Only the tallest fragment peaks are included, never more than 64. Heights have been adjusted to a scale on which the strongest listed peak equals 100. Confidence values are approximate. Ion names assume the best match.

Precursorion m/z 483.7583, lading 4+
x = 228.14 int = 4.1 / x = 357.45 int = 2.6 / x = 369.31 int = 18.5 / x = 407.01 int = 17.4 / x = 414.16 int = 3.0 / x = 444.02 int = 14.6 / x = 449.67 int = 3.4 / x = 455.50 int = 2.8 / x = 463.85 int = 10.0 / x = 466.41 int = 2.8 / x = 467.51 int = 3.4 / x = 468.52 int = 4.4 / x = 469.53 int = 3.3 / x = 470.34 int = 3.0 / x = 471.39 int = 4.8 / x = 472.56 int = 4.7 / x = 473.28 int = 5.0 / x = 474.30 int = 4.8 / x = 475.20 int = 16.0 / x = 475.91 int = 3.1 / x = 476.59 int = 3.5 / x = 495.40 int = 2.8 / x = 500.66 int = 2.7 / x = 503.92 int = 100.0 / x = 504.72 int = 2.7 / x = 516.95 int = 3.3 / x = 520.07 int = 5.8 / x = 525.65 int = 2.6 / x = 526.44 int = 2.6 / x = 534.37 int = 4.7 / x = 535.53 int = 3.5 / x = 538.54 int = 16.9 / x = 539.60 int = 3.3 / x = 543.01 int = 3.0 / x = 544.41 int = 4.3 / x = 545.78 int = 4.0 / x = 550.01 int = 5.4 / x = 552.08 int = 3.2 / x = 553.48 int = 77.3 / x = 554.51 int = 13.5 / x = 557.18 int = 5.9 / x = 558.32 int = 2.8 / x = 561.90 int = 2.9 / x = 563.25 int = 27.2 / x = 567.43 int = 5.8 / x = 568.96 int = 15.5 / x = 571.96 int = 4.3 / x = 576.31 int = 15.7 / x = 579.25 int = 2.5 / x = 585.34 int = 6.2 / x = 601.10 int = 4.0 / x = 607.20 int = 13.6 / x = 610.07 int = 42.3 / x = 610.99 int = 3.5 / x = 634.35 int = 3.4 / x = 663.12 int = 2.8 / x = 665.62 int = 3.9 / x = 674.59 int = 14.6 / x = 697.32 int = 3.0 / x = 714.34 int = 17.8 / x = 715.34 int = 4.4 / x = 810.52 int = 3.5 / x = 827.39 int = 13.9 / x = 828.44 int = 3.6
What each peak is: b2 at 228.14; y9^3+ at 369.31; y10^3+ at 407.01; b8^2+ at 463.85; y7^2+ at 475.20; y8^2+ at 503.92; y9^2+ at 553.48; b5 at 585.34; y15^3+ at 607.20; y10^2+ at 610.07; y11^2+ at 674.59; b6 at 714.34; b6 iso1 at 715.34; b7 at 827.39; b7 iso1 at 828.44
Hits:
* LNEEVEIVGYREEPKK (99%)
Elemental formula: C85H138N22O29
Theoretical neutral mass: 1931.0000 Da
Matched intensity: 58%
Taxon: Mesomycoplasma hyopneumoniae
Neutral mass: 1931.004 Da

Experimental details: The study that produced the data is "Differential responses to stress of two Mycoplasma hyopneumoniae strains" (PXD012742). The study's record names Mesomycoplasma hyopneumoniae J and Mesomycoplasma hyopneumoniae 7448. Sample conditions: strain: 7448; treatment: control (no stress). Digestion was done with trypsin. Which instrument and fragmentation? LTQ Orbitrap Elite and CID. Expect fragment mass errors of up to 0.5 m/z.